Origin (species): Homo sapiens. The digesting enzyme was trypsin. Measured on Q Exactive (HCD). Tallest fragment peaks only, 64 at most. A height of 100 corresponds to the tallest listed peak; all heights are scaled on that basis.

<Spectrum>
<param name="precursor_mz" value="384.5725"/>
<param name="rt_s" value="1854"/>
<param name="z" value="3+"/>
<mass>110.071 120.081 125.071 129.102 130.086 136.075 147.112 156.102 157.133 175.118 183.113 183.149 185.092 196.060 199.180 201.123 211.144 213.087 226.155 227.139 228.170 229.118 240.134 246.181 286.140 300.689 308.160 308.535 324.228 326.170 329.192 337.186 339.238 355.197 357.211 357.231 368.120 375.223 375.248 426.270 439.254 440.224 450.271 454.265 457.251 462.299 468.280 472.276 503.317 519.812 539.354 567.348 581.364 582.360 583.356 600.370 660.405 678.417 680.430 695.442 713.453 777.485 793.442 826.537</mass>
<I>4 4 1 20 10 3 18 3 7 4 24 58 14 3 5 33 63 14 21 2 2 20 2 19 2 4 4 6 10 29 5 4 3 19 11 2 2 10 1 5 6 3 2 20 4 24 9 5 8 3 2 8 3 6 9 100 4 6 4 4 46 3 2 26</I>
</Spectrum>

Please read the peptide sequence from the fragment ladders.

The 3+ precursor at m/z 384.5725 corresponds to a neutral mass of 1150.696 Da.

y ions read from the C-terminal end; the starting point is water plus a proton (19.018):
y1 147.112: +128.094 = K
y2 246.181: +99.069 = V
y3 375.223: +129.042 = E
y4 503.317: +128.094 = K
y5 600.370: +97.053 = P
y6 713.453: +113.083 = L/I
y7 826.537: +113.084 = L/I
What remains between the final y ion and the whole peptide (MH+)? 325.17 = a stretch that the mass alone does not identify

b ladder, read from the N-terminal end, beginning with a proton (1.007):
b2 229.118: +228.111 = possibly D + L/I, or E + V, or M + P
b3 326.170: +97.052 = P
b4 439.254: +113.084 = L/I
b? 777.485: +338.231 = a stretch that the mass alone does not identify
End of the b ladder to MH+ - H2O: 356.21 = a stretch that the mass alone does not identify

Combined: <gap 228.111>PLLPKEVK. These steps give only the mass of each gap. L is written for L/I.

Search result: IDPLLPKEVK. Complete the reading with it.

228.111 Da is ID, whose residues add up to 228.111.
Peptide mass: 1150.696 Da (calculated).

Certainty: 99%
Peak assignments: y1-H2O = 129.10, y1-NH3 = 130.09, y1 = 147.11, int PL-CO = 183.15, int DP-CO = 185.09, a2 = 201.12, int PL = 211.14, int DP = 213.09, int PK = 226.16, y2-H2O = 228.17, b2 = 229.12, y2 = 246.18, y5++ = 300.69, b3-H2O = 308.16, y8+++ = 308.54, int PLL = 324.23, b3 = 326.17, int PKE-H2O = 337.19, int LPK = 339.24, int PKE = 355.20, y3-H2O = 357.21, y6++ = 357.23, y3 = 375.22, b4 = 439.25, int PKEV = 454.27, y8++ = 462.30, int LPKE = 468.28, y4 = 503.32, y9++ = 519.81, y5-H2O = 582.36, y5 = 600.37, int PLLPKE = 678.42, y6-H2O = 695.44, y6 = 713.45, b7 = 777.49, y7 = 826.54